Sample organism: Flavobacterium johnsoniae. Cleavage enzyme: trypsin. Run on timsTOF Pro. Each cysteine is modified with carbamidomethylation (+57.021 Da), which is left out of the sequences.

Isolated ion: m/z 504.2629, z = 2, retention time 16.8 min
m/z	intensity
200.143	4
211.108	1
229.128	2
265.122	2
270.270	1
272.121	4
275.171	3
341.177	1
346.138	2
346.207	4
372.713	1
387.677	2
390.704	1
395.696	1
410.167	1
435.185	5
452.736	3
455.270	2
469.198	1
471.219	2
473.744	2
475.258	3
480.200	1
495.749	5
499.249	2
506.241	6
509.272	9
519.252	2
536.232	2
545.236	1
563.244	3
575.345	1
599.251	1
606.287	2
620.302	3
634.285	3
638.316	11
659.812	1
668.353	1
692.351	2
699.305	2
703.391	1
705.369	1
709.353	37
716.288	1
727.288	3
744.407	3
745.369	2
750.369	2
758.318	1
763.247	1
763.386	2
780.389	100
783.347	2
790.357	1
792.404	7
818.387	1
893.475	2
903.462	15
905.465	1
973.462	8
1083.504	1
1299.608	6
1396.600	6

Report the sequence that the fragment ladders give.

The precursor sits at m/z 504.2629 with charge 2+, so the neutral mass is 1006.511 Da.

From the C-terminus, the y series, with water plus one proton (19.018) as its origin:
y2 275.171: +256.153 = a gap (could be K + Q, in either order)
y3 346.207: +71.036 = A
y4 509.272: +163.065 = Y
y5 638.316: +129.044 = E
y6 709.353: +71.037 = A
y7 780.389: +71.036 = A
y8 893.475: +113.086 = L/I
Final y -> MH+: 114.04 = N

Partial sequence: NLAAEYA[256.153]. I and L are not distinguished.

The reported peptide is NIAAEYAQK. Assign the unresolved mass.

256.153 Da is QK, whose residues add up to 256.154.
Peptide mass: 1006.508 Da (calculated).

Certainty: confident, 99%
Assignments:
780.389: y(7)
709.353: y(6)
638.316: y(5)
509.272: y(4)
435.185: internal AAEY
495.749: p-NH3++
346.207: y(3)
200.143: a(2)
620.302: y(5)-H2O
275.171: y(2)
499.249: b(5)
893.475: y(8)
211.108: b(2)-NH3
390.704: y(7)++